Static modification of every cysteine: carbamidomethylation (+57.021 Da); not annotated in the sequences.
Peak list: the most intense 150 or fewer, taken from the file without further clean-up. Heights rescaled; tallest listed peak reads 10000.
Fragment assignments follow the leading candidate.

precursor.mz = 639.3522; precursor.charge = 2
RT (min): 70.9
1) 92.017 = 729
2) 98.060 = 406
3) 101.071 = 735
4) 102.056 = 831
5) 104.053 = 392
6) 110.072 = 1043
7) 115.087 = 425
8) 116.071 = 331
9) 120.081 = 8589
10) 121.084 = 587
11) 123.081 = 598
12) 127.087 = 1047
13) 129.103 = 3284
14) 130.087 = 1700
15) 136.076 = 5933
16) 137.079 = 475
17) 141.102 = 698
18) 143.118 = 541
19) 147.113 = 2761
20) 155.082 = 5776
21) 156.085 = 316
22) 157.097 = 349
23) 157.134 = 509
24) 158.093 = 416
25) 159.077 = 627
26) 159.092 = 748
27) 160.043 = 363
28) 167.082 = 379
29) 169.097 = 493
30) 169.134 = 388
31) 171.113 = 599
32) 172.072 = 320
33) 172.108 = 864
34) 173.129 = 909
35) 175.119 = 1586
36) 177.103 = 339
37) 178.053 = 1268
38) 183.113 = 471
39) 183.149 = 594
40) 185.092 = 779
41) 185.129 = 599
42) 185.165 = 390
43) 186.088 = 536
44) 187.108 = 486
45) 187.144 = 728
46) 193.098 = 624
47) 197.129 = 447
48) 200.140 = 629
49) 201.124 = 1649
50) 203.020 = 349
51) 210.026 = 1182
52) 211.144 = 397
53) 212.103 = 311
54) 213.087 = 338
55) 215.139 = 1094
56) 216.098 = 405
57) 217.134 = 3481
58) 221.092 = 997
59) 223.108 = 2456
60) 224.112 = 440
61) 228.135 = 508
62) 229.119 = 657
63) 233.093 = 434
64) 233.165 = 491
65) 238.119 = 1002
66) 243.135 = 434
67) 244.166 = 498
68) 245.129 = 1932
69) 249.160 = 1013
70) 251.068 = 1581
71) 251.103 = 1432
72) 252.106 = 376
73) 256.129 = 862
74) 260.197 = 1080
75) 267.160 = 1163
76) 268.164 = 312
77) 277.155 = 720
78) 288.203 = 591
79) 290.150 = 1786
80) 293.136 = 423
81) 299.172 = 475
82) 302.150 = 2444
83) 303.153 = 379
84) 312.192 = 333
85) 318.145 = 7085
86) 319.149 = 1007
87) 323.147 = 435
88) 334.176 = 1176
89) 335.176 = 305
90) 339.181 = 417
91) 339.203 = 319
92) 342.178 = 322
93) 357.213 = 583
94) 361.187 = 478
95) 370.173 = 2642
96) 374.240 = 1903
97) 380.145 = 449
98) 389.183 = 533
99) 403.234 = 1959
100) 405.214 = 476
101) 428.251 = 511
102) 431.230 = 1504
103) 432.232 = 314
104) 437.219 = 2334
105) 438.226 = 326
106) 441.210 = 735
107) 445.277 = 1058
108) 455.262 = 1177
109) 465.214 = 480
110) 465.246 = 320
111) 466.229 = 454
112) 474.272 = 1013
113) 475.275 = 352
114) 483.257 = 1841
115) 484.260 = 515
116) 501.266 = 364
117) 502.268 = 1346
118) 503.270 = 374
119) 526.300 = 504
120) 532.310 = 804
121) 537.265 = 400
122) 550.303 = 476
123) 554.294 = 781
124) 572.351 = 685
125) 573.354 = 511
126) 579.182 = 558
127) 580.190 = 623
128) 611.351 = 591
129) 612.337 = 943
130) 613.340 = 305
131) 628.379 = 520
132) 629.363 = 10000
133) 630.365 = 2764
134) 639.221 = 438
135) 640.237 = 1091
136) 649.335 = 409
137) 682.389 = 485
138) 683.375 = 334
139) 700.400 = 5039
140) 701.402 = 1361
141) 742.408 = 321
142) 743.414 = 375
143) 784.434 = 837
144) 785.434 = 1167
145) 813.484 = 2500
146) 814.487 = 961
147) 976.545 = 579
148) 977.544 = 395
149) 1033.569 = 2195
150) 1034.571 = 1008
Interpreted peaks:
m/z 147.11: y1
m/z 260.20: y2
m/z 374.24: y3
m/z 445.28: y4
m/z 532.31: y5
m/z 629.36: y6
m/z 700.40: y7
m/z 813.48: y8
m/z 976.55: y9
m/z 1033.57: y10
m/z 245.13: b2
m/z 302.15: b3
m/z 465.21: b4
m/z 649.34: b6
m/z 129.10: y1-18
m/z 130.09: y1-17
m/z 357.21: y3-17
m/z 428.25: y4-17
m/z 611.35: y6-18
m/z 612.34: y6-17
m/z 682.39: y7-18
m/z 683.38: y7-17
m/z 217.13: a2
m/z 437.22: a4
m/z 127.09: internal PG-28
m/z 141.10: internal AP-28
m/z 155.08: internal PG
m/z 157.10: internal PS-28
m/z 157.13: internal LA-28
m/z 158.09: internal AN-28
m/z 159.08: internal SA
m/z 167.08: internal PS-18
m/z 169.10: internal AP
m/z 185.09: internal PS
m/z 185.13: internal LA
m/z 186.09: internal AN
m/z 193.10: internal GY-28
m/z 200.14: internal NL-28
m/z 221.09: internal GY
m/z 228.14: internal NL
m/z 238.12: internal APS-18
m/z 249.16: internal YL-28
m/z 256.13: internal APS
m/z 277.16: internal YL
m/z 299.17: internal ANL
m/z 318.15: internal PGY
m/z 334.18: internal GYL
m/z 370.17: internal PSAN
m/z 405.21: internal GYLA
m/z 431.23: internal PGYL
m/z 483.26: internal PSANL
m/z 502.27: internal PGYLA
m/z 120.08: F immonium
m/z 136.08: Y immonium
m/z 121.08: F immonium+i
m/z 137.08: Y immonium+i
m/z 156.09: internal PG+i
m/z 303.15: b3+i
m/z 319.15: internal PGY+i
m/z 432.23: internal PGYL+i
m/z 438.23: a4+i
m/z 484.26: internal PSANL+i
m/z 503.27: internal PGYLA+i
m/z 613.34: y6-17+i
m/z 630.37: y6+i
m/z 701.40: y7+i
m/z 814.49: y8+i
m/z 977.54: y9+i
m/z 1034.57: y10+i
Match: FPGYLAPSANLK
ID confidence: 99%
Molecular formula: C61H92N14O16 | Monoisotopic mass: 1276.6816 Da | Explained intensity: 66% | Bonds covered: 10 of 11 | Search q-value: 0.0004 | Precursor neutral mass: 1276.690 Da

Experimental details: Sample conditions: organism: Montipora capitata; material: coral tissue and skeletal matrix. The proteins had been digested by trypsin. The peptide ions were fragmented by HCD; the mass spectrometer was Q Exactive.